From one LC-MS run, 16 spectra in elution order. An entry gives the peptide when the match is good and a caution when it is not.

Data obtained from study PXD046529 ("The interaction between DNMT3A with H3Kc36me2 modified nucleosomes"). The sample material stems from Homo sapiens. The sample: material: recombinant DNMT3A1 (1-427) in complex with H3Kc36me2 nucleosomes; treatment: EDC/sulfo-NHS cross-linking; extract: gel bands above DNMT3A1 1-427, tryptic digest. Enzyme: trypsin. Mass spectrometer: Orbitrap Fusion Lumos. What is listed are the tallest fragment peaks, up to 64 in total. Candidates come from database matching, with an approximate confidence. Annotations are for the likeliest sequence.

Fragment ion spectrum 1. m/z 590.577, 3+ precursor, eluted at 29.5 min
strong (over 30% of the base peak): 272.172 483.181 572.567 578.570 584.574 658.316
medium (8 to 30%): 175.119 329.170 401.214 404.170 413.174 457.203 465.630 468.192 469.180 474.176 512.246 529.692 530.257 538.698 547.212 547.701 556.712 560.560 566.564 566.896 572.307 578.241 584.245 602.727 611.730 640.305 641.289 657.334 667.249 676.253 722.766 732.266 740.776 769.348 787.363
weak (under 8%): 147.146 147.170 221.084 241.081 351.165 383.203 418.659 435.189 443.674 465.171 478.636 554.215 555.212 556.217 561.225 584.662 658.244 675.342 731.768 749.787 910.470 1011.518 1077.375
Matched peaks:
| m/z | ion |
|---|---|
| 175.12 | y1 +R |
| 272.17 | y2 +P |
| 401.21 | y3 +E |
| 530.26 | y4 +E |
| 787.36 | y6 +EQ |
| 658.32 | b5 |
| 556.71 | b9^2 |
| 749.79 | b12^2 +QEE |
| 383.20 | y3-H2O |
| 512.25 | y4-H2O |
| 769.35 | y6-H2O |
| 241.08 | b2-H2O |
| 640.31 | b5-H2O |
| 641.29 | b5-NH3 |
| 483.18 | b8-H2O^2 |
| 547.70 | b9-H2O^2 |
| 611.73 | b10-H2O^2 |
| 676.25 | b11-H2O^2 |
| 740.78 | b12-H2O^2 |
| 584.57 | parent-H2O^3 |
Proposed peptides:
- EEDRKDGEEQEEPR + an aluminium ion in place of three protons (+23.958 Da) (site open), 0.90

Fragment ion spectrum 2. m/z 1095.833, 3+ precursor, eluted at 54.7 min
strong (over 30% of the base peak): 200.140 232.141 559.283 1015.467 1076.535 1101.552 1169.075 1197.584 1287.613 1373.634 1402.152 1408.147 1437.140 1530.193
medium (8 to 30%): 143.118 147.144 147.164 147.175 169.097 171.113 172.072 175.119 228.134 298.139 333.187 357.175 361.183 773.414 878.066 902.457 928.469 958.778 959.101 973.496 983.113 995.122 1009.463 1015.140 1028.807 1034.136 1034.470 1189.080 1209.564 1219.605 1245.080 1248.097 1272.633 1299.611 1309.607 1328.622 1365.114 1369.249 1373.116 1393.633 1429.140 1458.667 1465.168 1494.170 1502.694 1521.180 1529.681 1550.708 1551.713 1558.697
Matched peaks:
| m/z | ion |
|---|---|
| 175.12 | y1 +R |
| 232.14 | y2 +G |
| 361.18 | y3 +E |
| 1009.46 | y18^2 |
| 1209.56 | y21^2 +E(+57.02)TL |
| 1245.08 | y22^2 +A |
| 1373.63 | y25^2 +EGA |
| 1402.15 | y26^2 +G |
| 1550.71 | y29^2 +PAE |
| 1034.14 | y29^3 |
| 1365.11 | y25-NH3^2 |
| 1393.63 | y26-NH3^2 |
| 1034.47 | y29^3+i |
Proposed peptides:
- GGAPAEGEGAAE(+57.02)TLPEASRAVENGC(+57.02)C(+57.02)TPKEGR, 0.30

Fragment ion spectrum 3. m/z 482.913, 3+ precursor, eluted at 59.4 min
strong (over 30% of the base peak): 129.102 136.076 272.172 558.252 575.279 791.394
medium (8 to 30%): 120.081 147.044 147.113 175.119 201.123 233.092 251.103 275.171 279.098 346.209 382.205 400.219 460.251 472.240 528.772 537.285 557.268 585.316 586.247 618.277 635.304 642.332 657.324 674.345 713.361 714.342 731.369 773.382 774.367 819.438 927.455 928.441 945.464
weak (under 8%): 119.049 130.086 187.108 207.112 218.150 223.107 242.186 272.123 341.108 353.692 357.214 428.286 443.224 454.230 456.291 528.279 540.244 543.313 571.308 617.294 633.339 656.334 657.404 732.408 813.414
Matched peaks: none made
Proposed peptides: no reliable match

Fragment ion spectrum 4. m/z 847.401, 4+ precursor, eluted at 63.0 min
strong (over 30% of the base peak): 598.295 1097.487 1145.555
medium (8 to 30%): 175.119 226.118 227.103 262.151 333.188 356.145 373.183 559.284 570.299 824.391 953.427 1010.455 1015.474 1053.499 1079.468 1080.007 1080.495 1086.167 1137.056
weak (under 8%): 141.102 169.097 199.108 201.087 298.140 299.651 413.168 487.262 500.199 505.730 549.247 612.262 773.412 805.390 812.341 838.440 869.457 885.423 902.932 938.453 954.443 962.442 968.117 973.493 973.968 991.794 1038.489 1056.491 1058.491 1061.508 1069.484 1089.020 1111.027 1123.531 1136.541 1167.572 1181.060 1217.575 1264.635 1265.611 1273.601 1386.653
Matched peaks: none made
Proposed peptides: unassigned

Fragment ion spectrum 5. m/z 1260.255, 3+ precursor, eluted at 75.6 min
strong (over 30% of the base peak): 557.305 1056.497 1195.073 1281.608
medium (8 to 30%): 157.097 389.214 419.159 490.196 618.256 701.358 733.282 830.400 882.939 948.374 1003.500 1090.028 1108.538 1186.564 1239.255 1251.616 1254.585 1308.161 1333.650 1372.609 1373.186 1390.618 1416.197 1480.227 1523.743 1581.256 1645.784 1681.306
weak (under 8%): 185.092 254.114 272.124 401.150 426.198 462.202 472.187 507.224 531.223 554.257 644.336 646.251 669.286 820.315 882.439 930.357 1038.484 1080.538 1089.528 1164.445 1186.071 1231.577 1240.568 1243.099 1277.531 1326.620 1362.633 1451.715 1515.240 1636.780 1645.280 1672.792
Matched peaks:
| m/z | ion |
|---|---|
| 389.21 | y4 |
| 557.31 | y6 +PA |
| 644.34 | y7 +S |
| 701.36 | y8 +G |
| 830.40 | y9 +E |
| 1056.50 | y11 +PE |
| 1281.61 | y13 +PQ |
| 882.44 | y17^2 |
| 1003.50 | y19^2 +LE |
| 1089.53 | y21^2 +GD |
| 1195.07 | y23^2 +PN |
| 1251.62 | y24^2 +L |
| 1308.16 | y25^2 +L |
| 1416.20 | y27^2 +SE |
| 1451.72 | y28^2 +A |
| 1480.23 | y29^2 +G |
| 1523.74 | y30^2 +S |
| 1581.26 | y31^2 +D |
| 1645.28 | y32^2 +Q |
| 185.09 | b2 +SP |
| 272.12 | b3 +S |
| 419.16 | b4 +M(+15.99) |
| 490.20 | b5 +A |
| 618.26 | b6 +Q |
| 733.28 | b7 +D |
| 820.32 | b8 +S |
| 948.37 | b10 +GA |
| 1164.45 | b12 +SE |
| 1277.53 | b13 +L |
| 1390.62 | b14 +L |
| 1038.48 | y11-H2O |
| 1186.07 | y23-H2O^2 |
| 1186.56 | y23-NH3^2 |
| 1243.10 | y24-NH3^2 |
| 1515.24 | y30-NH3^2 |
| 1636.78 | y32-NH3^2 |
| 254.11 | b3-H2O |
| 401.15 | b4-H2O |
| 426.20 | b5-CH4SO |
| 472.19 | b5-H2O |
| 554.26 | b6-CH4SO |
| 669.29 | b7-CH4SO |
| 930.36 | b10-H2O |
| 1326.62 | b14-CH4SO |
| 1372.61 | b14-H2O |
| 1240.57 | b24-H2O^2 |
| 157.10 | a2 |
| 462.20 | a5 |
| 1254.59 | parent-NH3^3 |
| 531.22 | int(PSM(+15.99)AQ) |
| 646.25 | int(PSM(+15.99)AQD) |
| 882.94 | y17^2+i |
| 1090.03 | y21^2+i |
| 1645.78 | y32^2+i |
Proposed peptides:
- SPSM(+15.99)AQDSGASELLPNGDLEKRSE(-18.01)PQPEEGSPAGGQK, 0.45
- SPSM(+15.99)AQDSGASELLPNGDLEKRS(-18.01)EPQPEEGSPAGGQK, 0.35
Same sequence; the site is what is uncertain.

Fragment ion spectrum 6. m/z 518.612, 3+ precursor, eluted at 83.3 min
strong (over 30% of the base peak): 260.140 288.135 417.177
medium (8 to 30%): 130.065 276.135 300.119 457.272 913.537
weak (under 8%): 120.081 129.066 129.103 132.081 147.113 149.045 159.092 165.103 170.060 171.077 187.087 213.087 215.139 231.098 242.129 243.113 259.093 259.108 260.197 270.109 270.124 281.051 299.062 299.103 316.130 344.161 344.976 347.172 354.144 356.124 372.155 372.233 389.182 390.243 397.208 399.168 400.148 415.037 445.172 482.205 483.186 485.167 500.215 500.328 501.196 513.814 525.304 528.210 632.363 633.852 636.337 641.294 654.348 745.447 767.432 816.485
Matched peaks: none made
Proposed peptides: unknown

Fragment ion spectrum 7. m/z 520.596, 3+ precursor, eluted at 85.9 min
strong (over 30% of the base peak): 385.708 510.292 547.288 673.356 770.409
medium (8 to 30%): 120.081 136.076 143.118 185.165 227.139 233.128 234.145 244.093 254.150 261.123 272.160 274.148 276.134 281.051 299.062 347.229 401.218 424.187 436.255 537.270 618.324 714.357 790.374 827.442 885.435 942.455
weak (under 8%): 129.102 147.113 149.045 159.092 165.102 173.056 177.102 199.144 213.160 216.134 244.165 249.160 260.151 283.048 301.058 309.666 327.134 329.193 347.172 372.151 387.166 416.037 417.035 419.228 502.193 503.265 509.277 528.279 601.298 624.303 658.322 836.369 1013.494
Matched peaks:
| m/z | ion |
|---|---|
| 147.11 | y1 +K |
| 234.15 | y2 +S |
| 347.23 | y3 +I |
| 510.29 | y4 +Y |
| 673.36 | y5 +Y |
| 770.41 | y6 +P |
| 385.71 | y6^2 |
| 885.44 | y7 +D |
| 942.46 | y8 +G |
| 1013.49 | y9 +A |
| 272.16 | b2 +(+57.02)-LT |
| 419.23 | b3 +F |
| 547.29 | b4 +Q |
| 618.32 | b5 +A |
| 790.37 | b7 +GD |
| 129.10 | y1-H2O |
| 216.13 | y2-H2O |
| 254.15 | b2-H2O |
| 401.22 | b3-H2O |
| 601.30 | b5-NH3 |
| 658.32 | b6-NH3 |
| 143.12 | a1 |
| 244.17 | a2 |
| 173.06 | int(GD) |
| 233.13 | int(PY-CO) |
| 244.09 | int(AGD) |
| 261.12 | int(PY) |
| 276.13 | int(FQ) |
| 327.13 | int(YY) |
| 347.17 | int(FQA) |
| 372.15 | int(QAGD) |
| 424.19 | int(PYY) |
| 537.27 | int(PYYI) |
| 624.30 | int(PYYIS) |
| 120.08 | imm. F |
| 136.08 | imm. Y |
Proposed peptides:
- (+57.02)-LTFQAGDPYYISK, 0.75

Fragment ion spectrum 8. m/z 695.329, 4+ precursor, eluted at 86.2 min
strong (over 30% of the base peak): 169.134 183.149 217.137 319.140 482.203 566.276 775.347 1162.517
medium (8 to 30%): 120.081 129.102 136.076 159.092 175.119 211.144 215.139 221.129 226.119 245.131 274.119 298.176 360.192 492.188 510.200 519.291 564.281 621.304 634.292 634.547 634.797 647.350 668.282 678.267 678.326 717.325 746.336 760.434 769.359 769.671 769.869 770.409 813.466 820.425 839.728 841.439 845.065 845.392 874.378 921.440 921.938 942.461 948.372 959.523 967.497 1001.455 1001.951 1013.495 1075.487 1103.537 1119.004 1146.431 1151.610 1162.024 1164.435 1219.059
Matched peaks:
| m/z | ion |
|---|---|
| 175.12 | y1 +R |
| 566.28 | y4 +PMY |
| 769.36 | y12^2 |
| 921.94 | y15^2 +SAF |
| 1001.95 | y16^2 +C(+57.02) |
| 1075.49 | y17^2 +F |
| 717.33 | y17^3 |
| 1119.00 | y18^2 +S |
| 746.34 | y18^3 |
| 1162.52 | y19^2 +S |
| 775.35 | y19^3 |
| 1219.06 | y20^2 +L |
| 845.39 | y21^3 +P |
| 634.29 | y21^4 |
| 245.13 | b2 +LM |
| 217.14 | a2 |
| 298.18 | int(PLS) |
| 120.08 | imm. F |
| 136.08 | imm. Y |
| 634.55 | y21^4+i |
| 634.80 | y21^4+2i |
Proposed peptides:
- LMPLSSFC(+57.02)SAFHQATYN(+0.98)KQPMYR, 0.35
- LMPLSSFC(+57.02)SAFHQATYNKQ(+0.98)PMYR, 0.30
- LMPLSSFC(+57.02)SAFHQ(+0.98)ATYNKQPMYR, 0.25
Same sequence; the site is what is uncertain.

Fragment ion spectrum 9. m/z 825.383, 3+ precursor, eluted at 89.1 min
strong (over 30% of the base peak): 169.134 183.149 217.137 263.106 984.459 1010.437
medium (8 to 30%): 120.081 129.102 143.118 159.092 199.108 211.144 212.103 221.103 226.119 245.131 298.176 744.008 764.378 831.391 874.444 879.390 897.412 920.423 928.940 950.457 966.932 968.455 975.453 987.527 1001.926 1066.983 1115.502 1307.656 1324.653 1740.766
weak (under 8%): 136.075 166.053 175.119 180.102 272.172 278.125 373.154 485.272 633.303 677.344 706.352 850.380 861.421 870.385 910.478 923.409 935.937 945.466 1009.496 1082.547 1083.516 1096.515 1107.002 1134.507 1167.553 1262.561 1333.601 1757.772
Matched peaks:
| m/z | ion |
|---|---|
| 166.05 | y1 +M(+15.99) |
| 263.11 | y2 +P |
| 633.30 | y5 +NKQ |
| 897.41 | y7 +TY |
| 968.46 | y8 +A |
| 1096.52 | y9 +Q |
| 923.41 | y15^2 |
| 966.93 | y16^2 +S |
| 1010.44 | y17^2 +S |
| 1066.98 | y18^2 +L |
| 1115.50 | y19^2 +P |
| 744.01 | y19^3 |
| 245.13 | b2 +LM |
| 199.11 | y2-CH4SO |
| 373.15 | y3-H2O |
| 879.39 | y7-H2O |
| 1001.93 | y17-NH3^2 |
| 1107.00 | y19-NH3^2 |
| 217.14 | a2 |
| 183.15 | int(PL-CO) |
| 211.14 | int(PL) |
| 226.12 | int(QP) |
| 298.18 | int(PLS) |
| 120.08 | imm. F |
| 136.08 | imm. Y |
Proposed peptides:
- LMPLSSFC(+57.02)SAFHQATYNKQPM(+15.99), 0.98
Specificity: one end was not made by the enzyme

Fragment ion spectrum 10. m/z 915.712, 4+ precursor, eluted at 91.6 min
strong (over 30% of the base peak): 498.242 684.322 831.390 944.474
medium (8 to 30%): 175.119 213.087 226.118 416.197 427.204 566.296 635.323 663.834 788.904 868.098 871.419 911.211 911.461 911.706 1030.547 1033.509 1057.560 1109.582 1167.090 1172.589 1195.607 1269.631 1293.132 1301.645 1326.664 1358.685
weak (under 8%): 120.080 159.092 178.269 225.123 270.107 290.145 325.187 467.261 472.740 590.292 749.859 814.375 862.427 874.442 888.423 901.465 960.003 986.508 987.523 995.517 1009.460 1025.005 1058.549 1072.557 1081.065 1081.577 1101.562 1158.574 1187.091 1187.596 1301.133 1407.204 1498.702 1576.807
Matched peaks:
| m/z | ion |
|---|---|
| 175.12 | y1 +R |
| 290.15 | y2 +D |
| 427.20 | y3 +H |
| 498.24 | y4 +A |
| 684.32 | y5 +W |
| 831.39 | y6 +F |
| 416.20 | y6^2 |
| 944.47 | y7 +I |
| 472.74 | y7^2 |
| 1057.56 | y8 +I |
| 1172.59 | y9 +D |
| 1269.63 | y10 +P |
| 635.32 | y10^2 |
| 1326.66 | y11 +G |
| 663.83 | y11^2 |
| 1498.70 | y13 +GD |
| 749.86 | y13^2 |
| 871.42 | y16^2 +AAT |
| 1033.51 | y19^2 +PQV |
| 960.00 | b16^2 |
| 995.52 | b17^2 +A |
| 1358.69 | b25^2 |
| 1025.01 | y19-NH3^2 |
| 225.12 | b2-H2O |
| 590.29 | b5-H2O |
| 1301.65 | b11-H2O |
| 1576.81 | b13-H2O |
| 788.90 | b13-H2O^2 |
| 901.47 | b15-H2O^2 |
| 986.51 | b17-H2O^2 |
| 1072.56 | b19-H2O^2 |
| 1101.56 | b20-NH3^2 |
| 1158.57 | b21-H2O^2 |
| 1187.09 | b22-H2O^2 |
| 1293.13 | b24-H2O^2 |
| 911.21 | parent-H2O^4 |
| 911.46 | parent-NH3^4 |
| 213.09 | int(PD) |
| 226.12 | int(PQ) |
| 270.11 | int(DGP) |
| 325.19 | int(PQV) |
| 467.26 | int(PQVAA) |
| 120.08 | imm. F |
| 159.09 | imm. W |
| 911.71 | parent-NH3^4+i |
| 1187.60 | b22-H2O^2+i |
Proposed peptides:
- (+42.01)-VTVEHPDKLEEKFPQVAATGDGPDIIFWAHDR, 0.65
- VTVEHPDK(+42.01)LEEKFPQVAATGDGPDIIFWAHDR, 0.15
- VTVEHPDKLEEK(+42.01)FPQVAATGDGPDIIFWAHDR, 0.05
Same sequence; the site is what is uncertain.

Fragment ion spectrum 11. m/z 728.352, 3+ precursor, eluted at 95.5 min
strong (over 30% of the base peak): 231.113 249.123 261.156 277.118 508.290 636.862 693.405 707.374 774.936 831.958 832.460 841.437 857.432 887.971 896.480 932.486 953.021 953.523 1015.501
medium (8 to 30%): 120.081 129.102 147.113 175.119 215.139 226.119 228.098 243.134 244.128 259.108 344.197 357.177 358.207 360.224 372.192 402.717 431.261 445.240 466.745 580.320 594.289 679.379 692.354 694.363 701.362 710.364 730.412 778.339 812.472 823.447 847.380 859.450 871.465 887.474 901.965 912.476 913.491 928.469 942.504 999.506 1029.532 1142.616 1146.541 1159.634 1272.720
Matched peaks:
| m/z | ion |
|---|---|
| 175.12 | y1 +R |
| 508.29 | y4 +YAV |
| 694.36 | y5 +W |
| 841.44 | y6 +F |
| 912.48 | y7 +A |
| 999.51 | y8 +S |
| 1146.54 | y9 +M(+15.99) |
| 357.18 | b3 +(+57.02)-GEI |
| 120.08 | imm. F |
Proposed peptides:
- (+57.02)-GEIMPNIPQM(+15.99)SAFWYAVR, 0.25
- GE(+57.02)IMPNIPQMSAFW(+15.99)YAVR, 0.05
- GE(+57.02)IMPNIPQM(+15.99)SAFWYAVR, 0.05
Same sequence; the site is what is uncertain.

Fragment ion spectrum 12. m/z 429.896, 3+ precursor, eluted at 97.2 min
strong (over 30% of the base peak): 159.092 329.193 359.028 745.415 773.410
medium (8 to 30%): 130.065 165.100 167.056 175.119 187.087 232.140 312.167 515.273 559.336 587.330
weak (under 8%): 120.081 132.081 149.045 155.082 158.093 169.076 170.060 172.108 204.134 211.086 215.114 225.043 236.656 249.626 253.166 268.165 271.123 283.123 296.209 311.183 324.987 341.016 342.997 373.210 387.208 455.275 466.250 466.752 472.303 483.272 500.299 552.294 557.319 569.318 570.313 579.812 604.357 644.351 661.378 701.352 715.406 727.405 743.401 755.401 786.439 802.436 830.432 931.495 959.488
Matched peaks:
| m/z | ion |
|---|---|
| 175.12 | y1 +R |
| 232.14 | y2 +G |
| 329.19 | y3 +P |
| 165.10 | y3^2 |
| 515.27 | y4 +W |
| 701.35 | y5 +W |
| 296.21 | b2 +(+26.02)-LR |
| 500.30 | b4 +GF |
| 587.33 | b5 +S |
| 773.41 | b6 +W |
| 387.21 | b6^2 |
| 959.49 | b7 +W |
| 158.09 | y1-NH3 |
| 215.11 | y2-NH3 |
| 311.18 | y3-H2O |
| 312.17 | y3-NH3 |
| 249.63 | y4-NH3^2 |
| 483.27 | b4-NH3 |
| 569.32 | b5-H2O |
| 755.40 | b6-H2O |
| 472.30 | a4 |
| 559.34 | a5 |
| 745.42 | a6 |
| 931.50 | a7 |
| 155.08 | int(PG) |
| 120.08 | imm. F |
| 159.09 | imm. W |
Proposed peptides:
- (+26.02)-LRGFSWWPGR, 0.75

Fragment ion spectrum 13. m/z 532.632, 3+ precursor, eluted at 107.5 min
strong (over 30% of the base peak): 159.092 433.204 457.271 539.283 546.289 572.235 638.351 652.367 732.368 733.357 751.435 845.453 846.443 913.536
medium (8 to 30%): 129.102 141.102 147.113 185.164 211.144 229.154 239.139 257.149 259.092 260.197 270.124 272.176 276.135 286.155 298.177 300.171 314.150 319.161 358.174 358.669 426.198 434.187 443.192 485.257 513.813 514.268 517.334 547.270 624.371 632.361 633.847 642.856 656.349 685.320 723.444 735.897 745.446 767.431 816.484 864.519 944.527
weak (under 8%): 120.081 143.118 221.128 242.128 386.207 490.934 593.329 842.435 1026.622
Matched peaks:
| m/z | ion |
|---|---|
| 147.11 | y1 +K |
| 319.16 | y3 +GD |
| 433.20 | y4 +N |
| 546.29 | y5 +I |
| 732.37 | y6 +W |
| 845.45 | y7 +I |
| 944.53 | y8 +V |
| 539.28 | b5 |
| 652.37 | b6 +L |
| 751.44 | b7 +V |
| 864.52 | b8 +I |
| 129.10 | y1-H2O |
| 358.17 | y6-NH3^2 |
| 624.37 | a6 |
| 723.44 | a7 |
| 426.20 | int(EE(-18.01)GK) |
| 159.09 | imm. W |
Proposed peptides:
- IEE(-18.01)GKLVIWINGDK, 0.45
- IE(-18.01)EGKLVIWINGDK, 0.40
Same sequence; the site is what is uncertain.

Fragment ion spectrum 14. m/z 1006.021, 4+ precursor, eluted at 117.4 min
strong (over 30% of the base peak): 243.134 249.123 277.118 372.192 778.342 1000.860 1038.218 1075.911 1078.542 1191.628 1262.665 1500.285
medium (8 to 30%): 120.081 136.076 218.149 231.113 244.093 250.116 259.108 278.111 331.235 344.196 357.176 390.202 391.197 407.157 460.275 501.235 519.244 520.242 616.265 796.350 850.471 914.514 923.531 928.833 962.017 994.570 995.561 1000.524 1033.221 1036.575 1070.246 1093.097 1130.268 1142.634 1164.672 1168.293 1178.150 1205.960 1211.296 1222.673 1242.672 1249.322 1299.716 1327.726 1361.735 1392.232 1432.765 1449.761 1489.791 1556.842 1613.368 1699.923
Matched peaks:
| m/z | ion |
|---|---|
| 218.15 | y2 +AK |
| 331.24 | y3 +L |
| 460.28 | y4 +E |
| 1078.54 | y9 |
| 1191.63 | y10 +L |
| 1262.67 | y11 +A |
| 1361.74 | y12 +V |
| 1432.77 | y13 +A |
| 1489.79 | y14 +G |
| 1699.92 | y16 +PL |
| 850.47 | y16^2 |
| 914.51 | y17^2 +K |
| 1093.10 | y20^2 +NKD |
| 1142.63 | y21^2 +V |
| 1178.15 | y22^2 +A |
| 1242.67 | y23^2 +E |
| 1327.73 | y25^2 +GL |
| 1392.23 | y26^2 +E |
| 1449.76 | y27^2 +D |
| 1500.29 | y28^2 +T |
| 1000.52 | y28^3 |
| 1038.22 | y29^3 +L |
| 1613.37 | y30^2 +L |
| 1075.91 | y30^3 |
| 1130.27 | y31^3 +Y |
| 1168.29 | y32^3 +N |
| 1211.30 | y33^3 +E |
| 277.12 | b2 +EF |
| 390.20 | b3 +L |
| 519.24 | b4 +E |
| 796.35 | b6 +NY |
| 259.11 | b2-H2O |
| 372.19 | b3-H2O |
| 501.24 | b4-H2O |
| 616.27 | b5-NH3 |
| 778.34 | b6-H2O |
| 249.12 | a2 |
| 243.13 | int(LE) |
| 244.09 | int(EN) |
| 278.11 | int(NY) |
| 357.18 | int(LEN) |
| 391.20 | int(NYL) |
| 407.16 | int(ENY) |
| 520.24 | int(LENY) |
| 120.08 | imm. F |
| 136.08 | imm. Y |
| 1000.86 | y28^3+i |
Proposed peptides:
- EFLENYLLTDEGLEAVNKDKPLGAVALKSYE(-18.01)EELAK, 0.30
- EFLENYLLTDEGLEAVNKDKPLGAVALKSYEE(-18.01)ELAK, 0.30
- EFLENYLLTDEGLEAVNKDKPLGAVALKS(-18.01)YEEELAK, 0.25
Same sequence; the site is what is uncertain.

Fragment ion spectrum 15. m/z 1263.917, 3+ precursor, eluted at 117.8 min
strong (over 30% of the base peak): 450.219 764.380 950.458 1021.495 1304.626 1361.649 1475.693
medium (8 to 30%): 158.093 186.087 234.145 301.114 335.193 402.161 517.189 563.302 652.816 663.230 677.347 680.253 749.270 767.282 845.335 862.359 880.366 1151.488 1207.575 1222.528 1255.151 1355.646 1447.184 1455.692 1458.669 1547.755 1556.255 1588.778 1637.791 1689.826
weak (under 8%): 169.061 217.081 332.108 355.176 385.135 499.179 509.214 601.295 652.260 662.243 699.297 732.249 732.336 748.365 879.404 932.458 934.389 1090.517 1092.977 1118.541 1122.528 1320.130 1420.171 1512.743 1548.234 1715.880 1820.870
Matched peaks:
| m/z | ion |
|---|---|
| 234.15 | y2 +SK |
| 335.19 | y3 +T |
| 450.22 | y4 +D |
| 563.30 | y5 +I |
| 677.35 | y6 +N |
| 764.38 | y7 +S |
| 950.46 | y8 +W |
| 1021.50 | y9 +A |
| 1207.58 | y10 +W |
| 1304.63 | y11 +P |
| 652.82 | y11^2 |
| 1361.65 | y12 +G |
| 1475.69 | y13 +N |
| 1588.78 | y14 +I |
| 1689.83 | y15 +T |
| 1820.87 | y16 +M |
| 1320.13 | y24^2 |
| 1355.65 | y25^2 +A |
| 1420.17 | y26^2 +E |
| 1455.69 | y27^2 +A |
| 186.09 | b2 +NA |
| 301.11 | b3 +D |
| 402.16 | b4 +T |
| 517.19 | b5 +D |
| 680.25 | b6 +Y |
| 767.28 | b7 +S |
| 880.37 | b8 +I |
| 1151.49 | b11 +AEA |
| 1222.53 | b12 +A |
| 1458.67 | y13-NH3 |
| 1447.18 | y27-NH3^2 |
| 169.06 | b2-NH3 |
| 385.14 | b4-NH3 |
| 499.18 | b5-H2O |
| 662.24 | b6-H2O |
| 663.23 | b6-NH3 |
| 749.27 | b7-H2O |
| 862.36 | b8-H2O |
| 1092.98 | b21-NH3^2 |
| 158.09 | a2 |
| 652.26 | a6 |
| 217.08 | int(DT) |
| 332.11 | int(DTD) |
| 355.18 | int(PWA) |
Proposed peptides:
- NADTDYSIAEAAFNKGETAMTINGPWAWSNIDTSK, 0.99
Specificity: one end was not made by the enzyme

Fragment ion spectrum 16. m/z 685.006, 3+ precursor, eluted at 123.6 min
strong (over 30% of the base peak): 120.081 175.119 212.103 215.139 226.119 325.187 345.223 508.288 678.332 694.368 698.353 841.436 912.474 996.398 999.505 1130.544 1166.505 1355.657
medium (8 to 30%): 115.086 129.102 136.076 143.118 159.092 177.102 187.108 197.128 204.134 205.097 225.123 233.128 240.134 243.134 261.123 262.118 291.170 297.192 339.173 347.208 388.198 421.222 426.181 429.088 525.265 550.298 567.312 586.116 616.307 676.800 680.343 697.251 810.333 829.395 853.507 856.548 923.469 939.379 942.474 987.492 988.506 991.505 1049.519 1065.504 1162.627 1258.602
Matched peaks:
| m/z | ion |
|---|---|
| 175.12 | y1 +R |
| 345.22 | y3 +AV |
| 508.29 | y4 +Y |
| 694.37 | y5 +W |
| 841.44 | y6 +F |
| 421.22 | y6^2 |
| 912.47 | y7 +A |
| 999.51 | y8 +S |
| 1130.54 | y9 +M |
| 1258.60 | y10 +Q |
| 1355.66 | y11 +P |
| 678.33 | y11^2 |
| 243.13 | b2 +EI |
| 698.35 | b6 |
| 923.47 | b8 +PQ |
| 339.17 | y5-NH3^2 |
| 225.12 | b2-H2O |
| 680.34 | b6-H2O |
| 215.14 | a2 |
| 212.10 | int(PN) |
| 226.12 | int(PQ) |
| 325.19 | int(PNI) |
| 550.30 | int(PNIPQ) |
| 120.08 | imm. F |
| 136.08 | imm. Y |
| 159.09 | imm. W |
Proposed peptides:
- EIMPNIPQMSAFWYAVR, 0.99
Specificity: one end was not made by the enzyme